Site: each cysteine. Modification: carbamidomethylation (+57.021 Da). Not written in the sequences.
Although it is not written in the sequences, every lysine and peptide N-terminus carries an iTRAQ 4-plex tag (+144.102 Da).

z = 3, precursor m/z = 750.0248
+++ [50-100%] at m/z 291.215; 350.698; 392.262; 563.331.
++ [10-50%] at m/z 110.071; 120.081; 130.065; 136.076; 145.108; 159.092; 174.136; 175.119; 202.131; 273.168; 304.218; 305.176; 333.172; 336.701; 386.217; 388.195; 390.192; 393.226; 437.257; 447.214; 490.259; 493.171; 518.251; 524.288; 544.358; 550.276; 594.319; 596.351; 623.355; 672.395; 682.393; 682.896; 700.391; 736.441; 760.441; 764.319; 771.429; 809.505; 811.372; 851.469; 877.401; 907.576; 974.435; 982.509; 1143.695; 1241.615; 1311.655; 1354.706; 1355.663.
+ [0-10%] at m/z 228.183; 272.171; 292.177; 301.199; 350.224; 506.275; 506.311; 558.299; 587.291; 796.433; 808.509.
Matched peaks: y_1 +K 291.215, y_2 +T 392.262, y_4 +SD 594.319, y_6 +GC 811.372, y_7 +Y 974.435, b_1 +F 292.177, b_2 +T 393.226, b_3 +I 506.311, b_4 +G 563.331, b_5 +H 700.391, b_5++ 350.698, b_6 +A 771.429, b_6++ 386.217, y_3-NH3 490.259, a_5 672.395, Imm-H 110.071, Imm-F 120.081, Imm-Y 136.076, Imm-W 159.092, cleaved tag 145.108
Assignment: FTIGHAWTTDYGCSDTK (very high, 99%)
Formula: C94[13C]6H146N24[15N]2O31S; Calculated monoisotopic mass: 2247.0510 Da; Precursor mass error: +0.7 ppm; Bond coverage: 11 of 16; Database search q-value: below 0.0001; Residues whose order the peaks leave open: W7-D10, G12-C13, S14-D15

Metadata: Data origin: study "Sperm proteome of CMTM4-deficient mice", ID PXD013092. Sample species: Mus musculus. Experimental condition: material: sperm; itraq mix: Cmtm4 knockout and wild type. Protease for the digest: trypsin. The measurements were made on Q Exactive.